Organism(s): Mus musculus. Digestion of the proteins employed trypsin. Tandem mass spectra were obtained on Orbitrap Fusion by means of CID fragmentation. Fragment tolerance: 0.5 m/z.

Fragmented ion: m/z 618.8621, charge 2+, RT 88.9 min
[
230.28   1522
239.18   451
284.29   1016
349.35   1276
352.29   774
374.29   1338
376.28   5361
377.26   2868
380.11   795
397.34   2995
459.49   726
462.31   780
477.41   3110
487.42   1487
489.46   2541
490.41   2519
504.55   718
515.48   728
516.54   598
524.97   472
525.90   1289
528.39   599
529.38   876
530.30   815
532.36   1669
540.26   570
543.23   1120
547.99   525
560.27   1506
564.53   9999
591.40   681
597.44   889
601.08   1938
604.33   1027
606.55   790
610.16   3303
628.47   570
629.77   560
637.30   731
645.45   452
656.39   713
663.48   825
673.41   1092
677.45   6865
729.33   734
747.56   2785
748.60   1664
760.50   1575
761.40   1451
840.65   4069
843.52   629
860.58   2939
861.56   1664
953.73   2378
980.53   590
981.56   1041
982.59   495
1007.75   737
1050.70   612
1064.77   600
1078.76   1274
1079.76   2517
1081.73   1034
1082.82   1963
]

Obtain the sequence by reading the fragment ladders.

Neutral precursor mass: 1235.710 Da, from m/z 618.8621 at charge 2+.

The y ions, taken from the C-terminus, build up from water plus a proton (19.018):
y1 376.28: +357.26 = K(+229.16)
y2 477.41: +101.13 = T
y3 564.53: +87.12 = S
y4 677.45: +112.92 = L/I
y5 840.65: +163.20 = Y
y6 953.73: +113.08 = L/I
y7 1050.70: +96.97 = P
MH+ - last y ion: 186.02 = W

The b ions, taken from the N-terminus, build up from a proton (1.007):
b2 284.29: +283.28 = a gap consistent with P + W
b3 397.34: +113.05 = L/I
b4 560.27: +162.93 = Y
b5 673.41: +113.14 = L/I
b6 760.50: +87.09 = S
b7 861.56: +101.06 = T
End of the b ladder to MH+ - H2O: 357.15 = K(+229.16)

This spectrum was matched to WPLYLSTK[TMT6plex], which has a computed mass of 1235.712 Da. Caveat: nothing in these steps tells L from I.

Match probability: 99%
Peak annotations: 284.29 = b2, 376.28 = y1, 397.34 = b3, 459.49 = y2-H2O, 477.41 = y2, 525.90 = y7 2+, 532.36 = a4, 560.27 = b4, 564.53 = y3, 610.16 = precursor-H2O 2+, 645.45 = a5, 656.39 = b5-NH3, 673.41 = b5, 677.45 = y4, 760.50 = b6, 840.65 = y5, 843.52 = b7-H2O, 861.56 = b7, 953.73 = y6, 1050.70 = y7